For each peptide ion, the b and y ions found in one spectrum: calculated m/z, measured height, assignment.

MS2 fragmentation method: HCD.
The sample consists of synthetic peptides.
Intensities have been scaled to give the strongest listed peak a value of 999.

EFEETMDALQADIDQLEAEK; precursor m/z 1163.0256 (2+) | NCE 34
<peaks>
(147.113 239) [y1]
(276.155 195) [y2]
(277.118 480) [b2]
(347.193 412) [y3]
(406.161 315) [b3]
(476.235 381) [y4]
(589.319 204) [y5]
(636.251 112) [b5]
(717.378 241) [y6]
(832.405 406) [y7]
(945.489 269) [y8]
(1060.516 409) [y9]
(1131.553 999) [y10]
(1259.611 380) [y11]
(1372.695 240) [y12]
(1443.733 200) [y13]
(1558.760 163) [y14]
(1689.800 172) [y15]
(1790.848 133) [y16]
</peaks>

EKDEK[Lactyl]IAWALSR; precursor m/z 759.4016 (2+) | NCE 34
<peaks>
(175.119 173) [y1]
(258.145 66) [b2]
(262.151 127) [y2]
(373.172 137) [b3]
(375.235 116) [y3]
(446.272 323) [y4]
(502.214 48) [b4]
(630.833 8) [y10^2+]
(632.352 414) [y5]
(694.880 133) [y11^2+]
(702.330 82) [b5]
(703.389 999) [y6]
(815.415 48) [b6]
(816.473 764) [y7]
(886.452 36) [b7]
(1016.589 403) [y8]
(1072.531 19) [b8]
(1143.568 22) [b9]
(1145.631 373) [y9]
(1256.652 7) [b10]
(1260.658 885) [y10]
</peaks>

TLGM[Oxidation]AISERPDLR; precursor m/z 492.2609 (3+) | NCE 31
<peaks>
(175.119 197) [y1]
(202.119 18) [y3^2+]
(215.139 290) [b2]
(272.160 61) [b3]
(288.203 999) [y2]
(328.696 37) [y5^2+]
(403.230 4) [y3]
(419.196 16) [b4]
(436.733 64) [y7^2+]
(500.283 24) [y4]
(528.793 138) [y9^2+]
(594.290 4) [b11^2+]
(602.311 70) [y10^2+]
(603.317 3) [b6]
(630.822 767) [y11^2+]
(656.384 23) [y5]
(687.364 41) [y12^2+]
(785.426 4) [y6]
(872.458 8) [y7]
(985.543 2) [y8]
</peaks>

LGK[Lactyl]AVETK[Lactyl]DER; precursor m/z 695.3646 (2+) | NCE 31
<peaks>
(171.113 87) [b2]
(175.119 226) [y1]
(304.162 212) [y2]
(371.229 999) [b3]
(419.188 110) [y3]
(442.266 150) [b4]
(474.735 13) [y7^2+]
(541.334 18) [b5]
(608.309 204) [b10^2+]
(610.312 100) [y9^2+]
(619.305 24) [y4]
(720.352 359) [y5]
(771.425 15) [b7]
(849.395 393) [y6]
(948.463 602) [y7]
(1019.500 805) [y8]
(1276.638 54) [y10]
</peaks>

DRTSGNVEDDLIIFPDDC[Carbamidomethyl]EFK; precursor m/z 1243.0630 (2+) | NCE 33
<peaks>
(147.113 84) [y1]
(294.181 290) [y2]
(583.254 295) [y4]
(698.281 252) [y5]
(910.361 999) [y7]
(974.417 339) [b9]
(1057.430 521) [y8]
(1089.444 572) [b10]
(1202.528 296) [b11]
(1315.612 392) [b12]
(1428.697 349) [b13]
(1575.765 396) [b14]
</peaks>

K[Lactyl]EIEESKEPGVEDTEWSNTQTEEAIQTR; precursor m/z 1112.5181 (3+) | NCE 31
<peaks>
(175.119 539) [y1]
(276.167 281) [y2]
(330.166 605) [b2]
(359.198 13) [y6^2+]
(404.225 999) [y3]
(443.250 253) [b3]
(517.309 235) [y4]
(572.293 31) [b4]
(588.346 411) [y5]
(701.335 118) [b5]
(717.389 306) [y6]
(771.862 83) [b13^2+]
(782.374 297) [y13^2+]
(788.367 185) [b6]
(822.386 30) [b14^2+]
(846.432 409) [y7]
(886.907 101) [b15^2+]
(897.419 112) [y15^2+]
(916.462 35) [b7]
(947.479 649) [y8]
(1023.463 47) [b17^2+]
(1045.505 491) [b8]
(1075.538 479) [y9]
(1080.484 218) [b18^2+]
(1131.008 133) [b19^2+]
(1146.025 104) [y20^2+]
(1176.585 35) [y10]
(1199.579 61) [b10]
(1290.628 300) [y11]
(1298.647 193) [b11]
(1377.661 517) [y12]
(1382.631 69) [y24^2+]
(1427.690 30) [b12]
(1447.152 144) [y25^2+]
(1563.740 82) [y13]
(1772.807 251) [b15]
</peaks>

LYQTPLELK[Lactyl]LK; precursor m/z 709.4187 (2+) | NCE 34
<peaks>
(147.113 167) [y1]
(260.197 76) [y2]
(277.155 261) [b2]
(405.213 155) [b3]
(456.792 172) [y7^2+]
(460.313 183) [y3]
(506.261 40) [b4]
(571.345 24) [y9^2+]
(573.397 206) [y4]
(702.440 184) [y5]
(815.524 99) [y6]
(912.576 999) [y7]
(1013.624 340) [y8]
(1141.683 126) [y9]
</peaks>

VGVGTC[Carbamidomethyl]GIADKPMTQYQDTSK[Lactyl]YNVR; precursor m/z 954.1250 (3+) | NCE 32
<peaks>
(157.097 828) [b2]
(175.119 839) [y1]
(256.166 703) [b3]
(274.187 311) [y2]
(276.150 168) [y4^2+]
(313.187 174) [b4]
(388.230 294) [y3]
(419.725 128) [y6^2+]
(527.762 54) [y8^2+]
(551.294 276) [y4]
(631.287 163) [b7]
(744.371 940) [b8]
(751.410 237) [y5]
(838.442 606) [y6]
(903.929 119) [b17^2+]
(939.489 150) [y7]
(961.443 394) [b18^2+]
(1023.483 285) [y16^2+]
(1054.516 999) [y8]
(1059.002 416) [y17^2+]
(1155.541 782) [b21^2+]
(1182.575 330) [y9]
(1224.070 122) [y20^2+]
(1237.072 61) [b22^2+]
(1286.623 518) [b13]
(1303.105 132) [y22^2+]
(1345.638 49) [y10]
(1802.838 673) [y14]
</peaks>

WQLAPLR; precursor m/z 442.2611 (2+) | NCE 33
<peaks>
(175.119 981) [y1]
(288.203 69) [y2]
(315.145 102) [b2]
(385.256 248) [y3]
(456.293 341) [y4]
(569.377 999) [y5]
(697.436 416) [y6]
(709.403 184) [b6]
</peaks>

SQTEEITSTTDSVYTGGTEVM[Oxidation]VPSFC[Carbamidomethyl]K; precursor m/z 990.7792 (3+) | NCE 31
<peaks>
(147.113 378) [y1]
(216.098 999) [b2]
(307.143 16) [y2]
(317.146 359) [b3]
(446.188 302) [b4]
(556.759 111) [y9^2+]
(575.231 909) [b5]
(688.315 359) [b6]
(789.362 392) [b7]
(876.395 429) [b8]
(946.924 397) [y17^2+]
(977.442 123) [b9]
(1078.490 155) [b10]
(1193.517 351) [b11]
(1270.581 113) [y11]
(1280.549 17) [b12]
(1327.602 247) [y12]
</peaks>

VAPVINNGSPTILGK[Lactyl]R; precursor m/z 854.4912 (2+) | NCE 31
<peaks>
(171.113 85) [b2]
(175.119 289) [y1]
(268.166 355) [b3]
(367.234 203) [b4]
(375.235 36) [y2]
(432.257 296) [y3]
(480.318 93) [b5]
(545.341 167) [y4]
(594.361 12) [b6]
(658.425 29) [y5]
(708.404 39) [b7]
(759.472 41) [y6]
(765.425 8) [b8]
(767.435 4) [b15^2+]
(769.438 429) [y14^2+]
(804.957 60) [y15^2+]
(852.457 17) [b9]
(856.525 999) [y7]
(943.557 180) [y8]
(949.510 16) [b10]
(1000.579 411) [y9]
(1114.621 356) [y10]
(1228.664 680) [y11]
(1341.749 402) [y12]
(1440.817 41) [y13]
</peaks>